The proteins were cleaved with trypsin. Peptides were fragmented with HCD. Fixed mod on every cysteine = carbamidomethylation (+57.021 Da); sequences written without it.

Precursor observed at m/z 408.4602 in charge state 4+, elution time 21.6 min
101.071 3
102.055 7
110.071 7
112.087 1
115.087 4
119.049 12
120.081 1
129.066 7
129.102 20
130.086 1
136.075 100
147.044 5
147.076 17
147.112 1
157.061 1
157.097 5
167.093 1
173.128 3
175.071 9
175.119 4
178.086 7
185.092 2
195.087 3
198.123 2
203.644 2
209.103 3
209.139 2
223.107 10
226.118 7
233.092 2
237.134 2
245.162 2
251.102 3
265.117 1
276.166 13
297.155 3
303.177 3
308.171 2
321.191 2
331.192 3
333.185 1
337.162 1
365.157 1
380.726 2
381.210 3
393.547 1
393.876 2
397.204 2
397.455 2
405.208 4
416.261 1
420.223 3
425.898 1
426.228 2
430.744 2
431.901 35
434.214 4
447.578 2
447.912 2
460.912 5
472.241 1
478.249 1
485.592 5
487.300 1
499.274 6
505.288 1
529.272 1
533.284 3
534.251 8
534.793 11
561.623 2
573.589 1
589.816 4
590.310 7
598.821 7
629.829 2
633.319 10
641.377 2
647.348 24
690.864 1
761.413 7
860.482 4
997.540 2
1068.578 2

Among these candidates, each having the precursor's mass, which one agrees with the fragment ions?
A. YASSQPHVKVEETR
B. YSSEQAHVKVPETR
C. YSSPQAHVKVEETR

Option C.

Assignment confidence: 99%
Peaks accounted for: imm. Q 101.07, imm. E 102.06, imm. H 110.07, imm. R-NH3 112.09, imm. Y 136.08, internal SS-CO 147.08, internal SS-H2O 157.06, internal SP-CO 157.10, internal SS 175.07, y1 175.12, internal SP 185.09, internal PQ-CO 198.12, internal AH 209.10, internal HV-CO 209.14, a2 223.11, internal PQ 226.12, b2-H2O 233.09, internal HV 237.13, b2 251.10, y2 276.17, internal PQA 297.16, internal AHV 308.17, y8^3+ 333.19, internal QAH 337.16, y6^2+ 381.21, y3 405.21, y7^2+ 430.74, y11^3+ 431.90, internal PQAH 434.21, y12^3+ 460.91, y8^2+ 499.27, internal PQAHV 533.28, y4 534.25, y9^2+ 534.79, y10-H2O^2+ 589.82, y10-NH3^2+ 590.31, y10^2+ 598.82, y5 633.32, y11^2+ 647.35, y12^2+ 690.86, y6 761.41, y7 860.48, y8 997.54, y9 1068.58